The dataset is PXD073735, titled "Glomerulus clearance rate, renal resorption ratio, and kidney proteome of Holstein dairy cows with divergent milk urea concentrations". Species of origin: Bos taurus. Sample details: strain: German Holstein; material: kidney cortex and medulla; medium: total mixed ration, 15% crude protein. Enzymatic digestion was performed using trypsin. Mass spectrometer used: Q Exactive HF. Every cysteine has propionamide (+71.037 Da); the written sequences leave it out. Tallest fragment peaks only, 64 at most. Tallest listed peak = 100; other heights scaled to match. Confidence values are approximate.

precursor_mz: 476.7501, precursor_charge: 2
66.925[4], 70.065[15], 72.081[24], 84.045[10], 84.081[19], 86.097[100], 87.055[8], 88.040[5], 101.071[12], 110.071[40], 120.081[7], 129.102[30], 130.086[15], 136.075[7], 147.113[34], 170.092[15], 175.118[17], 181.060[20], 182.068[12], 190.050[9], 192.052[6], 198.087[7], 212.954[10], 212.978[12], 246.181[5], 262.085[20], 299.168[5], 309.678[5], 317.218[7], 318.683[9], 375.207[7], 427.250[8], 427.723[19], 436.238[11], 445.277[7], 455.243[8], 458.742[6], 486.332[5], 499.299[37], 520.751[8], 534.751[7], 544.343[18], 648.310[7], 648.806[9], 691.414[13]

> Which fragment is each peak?
y1+ 147.113
y2+ 246.181
y3+ 317.218
y4+ 445.277
y5+ 544.343
y6+ 691.414
b2+ 262.085
y1-H2O+ 129.102
y1-NH3+ 130.086
b2-CH4SO+ 198.087
a1+ 87.055
V immonium 72.081
Q-NH3 immonium 84.045
K-NH3 immonium 84.081
Q immonium 101.071
F immonium 120.081

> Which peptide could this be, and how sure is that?
1. NM[+15.9949]FVQAVK | 0.99

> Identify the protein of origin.
DIAPH1 protein (A0ABI0P1R2), residues 38 to 45.